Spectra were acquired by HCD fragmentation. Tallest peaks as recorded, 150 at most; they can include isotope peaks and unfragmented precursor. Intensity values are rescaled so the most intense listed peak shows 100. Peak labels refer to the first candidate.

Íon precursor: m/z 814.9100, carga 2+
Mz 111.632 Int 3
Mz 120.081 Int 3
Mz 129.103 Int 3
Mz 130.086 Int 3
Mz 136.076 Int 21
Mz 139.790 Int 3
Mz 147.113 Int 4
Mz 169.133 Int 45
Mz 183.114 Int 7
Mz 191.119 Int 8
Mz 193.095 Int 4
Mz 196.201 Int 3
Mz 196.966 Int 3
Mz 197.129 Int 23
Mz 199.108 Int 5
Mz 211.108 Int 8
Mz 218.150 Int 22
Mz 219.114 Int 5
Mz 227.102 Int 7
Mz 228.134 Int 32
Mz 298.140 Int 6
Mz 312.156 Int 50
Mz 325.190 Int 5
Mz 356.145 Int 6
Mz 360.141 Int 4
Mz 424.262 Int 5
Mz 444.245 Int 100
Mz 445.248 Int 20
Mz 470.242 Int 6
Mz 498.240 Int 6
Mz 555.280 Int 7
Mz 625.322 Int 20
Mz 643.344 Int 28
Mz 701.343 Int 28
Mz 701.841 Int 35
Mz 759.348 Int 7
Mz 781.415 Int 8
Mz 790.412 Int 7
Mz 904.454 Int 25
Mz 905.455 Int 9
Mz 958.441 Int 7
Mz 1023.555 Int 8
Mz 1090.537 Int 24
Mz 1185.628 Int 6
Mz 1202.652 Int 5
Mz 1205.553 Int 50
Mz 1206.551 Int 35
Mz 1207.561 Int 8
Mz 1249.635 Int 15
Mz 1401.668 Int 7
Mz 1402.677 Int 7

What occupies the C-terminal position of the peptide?
Lysine, i.e. K.

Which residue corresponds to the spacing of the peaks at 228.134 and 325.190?
That is a gap of 97.056, so it matches proline (P) (residue mass 97.053).

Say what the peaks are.
y1 +K = 147.11; y2 +A = 218.15; y4 +PE = 444.25; y6 +AQ = 643.34; y7 +F = 790.41; y8 +N = 904.45; y9 +W = 1090.54; y10 +D = 1205.55; y12 +PV = 1401.67; y12^2 = 701.34; b2 +LN = 228.13; b3 +P = 325.19; b4 +V = 424.26; y1-18 = 129.10; y1-17 = 130.09; y5-17 = 555.28; y6-18 = 625.32; b2-17 = 211.11; internal-PV-28 = 169.13; internal-FA-28 = 191.12; internal-PV = 197.13; internal-PE-28 = 199.11; internal-FA = 219.11; internal-PE = 227.10; internal-PEA = 298.14; internal-PVD = 312.16; internal-PVDWNF = 759.35; imm(F) = 120.08; y4 M+1 = 445.25; y12^2 M+1 = 701.84; y8 M+1 = 905.46; y10 M+1 = 1206.55; y10 M+2 = 1207.56; y12 M+1 = 1402.68

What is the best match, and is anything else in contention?
LNPVDWNFAQPEAK
Est. probability: 99%
Also possible: none

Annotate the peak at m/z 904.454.
The m/z 904.454 peak is y8, meaning the last 8 residues (NFAQPEAK), charge 1+.

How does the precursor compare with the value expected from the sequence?
The mass error is +3.7 ppm, as the calculated m/z is 814.9070.

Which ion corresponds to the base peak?
At m/z 444.245 the ion is y4, which denotes the last 4 residues (PEAK), charge 1+.

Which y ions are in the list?
y1, y2, y4, y6, y7, y8, y9, y10 and y12.